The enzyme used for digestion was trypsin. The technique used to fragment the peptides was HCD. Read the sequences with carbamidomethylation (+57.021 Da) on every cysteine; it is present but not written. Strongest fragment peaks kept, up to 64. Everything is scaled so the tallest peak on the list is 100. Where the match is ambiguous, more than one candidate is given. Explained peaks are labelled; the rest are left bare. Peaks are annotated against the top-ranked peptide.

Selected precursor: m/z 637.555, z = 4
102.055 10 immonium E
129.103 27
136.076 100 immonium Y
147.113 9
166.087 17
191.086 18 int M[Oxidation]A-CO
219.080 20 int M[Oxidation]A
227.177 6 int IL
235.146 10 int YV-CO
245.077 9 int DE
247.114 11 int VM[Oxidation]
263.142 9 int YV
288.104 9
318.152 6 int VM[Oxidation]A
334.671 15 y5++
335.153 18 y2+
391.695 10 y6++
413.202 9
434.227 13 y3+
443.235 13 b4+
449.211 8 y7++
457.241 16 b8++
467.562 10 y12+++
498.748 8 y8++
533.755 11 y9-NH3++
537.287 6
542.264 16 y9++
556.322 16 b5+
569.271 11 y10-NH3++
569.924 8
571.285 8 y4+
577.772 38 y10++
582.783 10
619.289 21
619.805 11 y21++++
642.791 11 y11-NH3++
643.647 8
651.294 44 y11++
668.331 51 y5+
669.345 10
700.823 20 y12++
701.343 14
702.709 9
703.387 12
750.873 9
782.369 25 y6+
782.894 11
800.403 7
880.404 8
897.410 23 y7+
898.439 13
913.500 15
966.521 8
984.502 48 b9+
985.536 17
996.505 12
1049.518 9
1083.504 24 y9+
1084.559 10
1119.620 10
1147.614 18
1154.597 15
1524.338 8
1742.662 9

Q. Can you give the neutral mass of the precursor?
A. Neutral mass: 2546.191 Da; formula: (m/z − 1.00728) × 4.

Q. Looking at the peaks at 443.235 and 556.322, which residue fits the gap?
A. For a gap of 113.087, the match is leucine or isoleucine (L/I), with residue mass 113.084.

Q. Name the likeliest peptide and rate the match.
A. ANKEILDEAYVM[Oxidation]ASVDNPHVCR (near certain)